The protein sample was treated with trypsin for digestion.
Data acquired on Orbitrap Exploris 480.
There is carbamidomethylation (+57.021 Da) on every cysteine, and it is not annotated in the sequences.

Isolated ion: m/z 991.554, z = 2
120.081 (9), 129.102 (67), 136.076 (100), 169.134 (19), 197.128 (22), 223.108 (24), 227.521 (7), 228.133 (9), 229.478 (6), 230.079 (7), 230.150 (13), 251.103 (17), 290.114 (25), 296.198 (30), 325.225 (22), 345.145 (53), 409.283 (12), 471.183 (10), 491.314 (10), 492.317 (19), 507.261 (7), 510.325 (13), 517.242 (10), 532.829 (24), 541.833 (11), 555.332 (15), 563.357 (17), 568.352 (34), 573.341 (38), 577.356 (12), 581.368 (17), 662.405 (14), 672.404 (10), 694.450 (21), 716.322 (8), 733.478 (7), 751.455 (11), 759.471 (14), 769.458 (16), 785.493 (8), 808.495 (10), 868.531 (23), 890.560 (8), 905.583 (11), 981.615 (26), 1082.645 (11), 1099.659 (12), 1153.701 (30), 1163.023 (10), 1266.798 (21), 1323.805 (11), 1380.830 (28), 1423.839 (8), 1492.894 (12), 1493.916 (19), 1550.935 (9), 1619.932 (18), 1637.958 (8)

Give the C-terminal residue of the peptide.
Y, that is, tyrosine.

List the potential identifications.
- FTKPVPVVLTALGGLGSYY - 99%

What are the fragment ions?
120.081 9 imm F
129.102 67 unassigned
136.076 100 imm Y
169.134 19 internal-PV-CO
197.128 22 internal-PV
223.108 24 internal-SY-CO
227.521 7 unassigned
228.133 9 internal-LGG
229.478 6 unassigned
230.079 7 unassigned
230.150 13 internal-TK
251.103 17 internal-SY
290.114 25 unassigned
296.198 30 internal-VPV
325.225 22 internal-KPV
345.145 53 y2
409.283 12 internal-PVVL
471.183 10 y4-H2O
491.314 10 b9²⁺
492.317 19 internal-PVPVV
507.261 7 unassigned
510.325 13 unassigned
517.242 10 unassigned
532.829 24 b10-H2O²⁺
541.833 11 b10²⁺
555.332 15 b5-H2O
563.357 17 unassigned
568.352 34 b11-H2O²⁺
573.341 38 b5
577.356 12 b11²⁺
581.368 17 internal-PVVLTA
662.405 14 b13²⁺
672.404 10 unassigned
694.450 21 unassigned
716.322 8 y7
733.478 7 unassigned
751.455 11 b7-H2O
759.471 14 unassigned
769.458 16 b7
785.493 8 unassigned
808.495 10 unassigned
868.531 23 b8
890.560 8 unassigned
905.583 11 unassigned
981.615 26 b9
1082.645 11 b10
1099.659 12 unassigned
1153.701 30 b11
1163.023 10 unassigned
1266.798 21 b12
1323.805 11 b13
1380.830 28 b14
1423.839 8 unassigned
1492.894 12 unassigned
1493.916 19 b15
1550.935 9 b16
1619.932 18 b17-H2O
1637.958 8 b17

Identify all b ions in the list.
b5, b7, b8, b9, b10, b11, b12, b13, b14, b15, b16 and b17.

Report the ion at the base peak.
The peak at m/z 136.076 is imm Y: the immonium ion of tyrosine.

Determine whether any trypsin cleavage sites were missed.
Zero missed sites.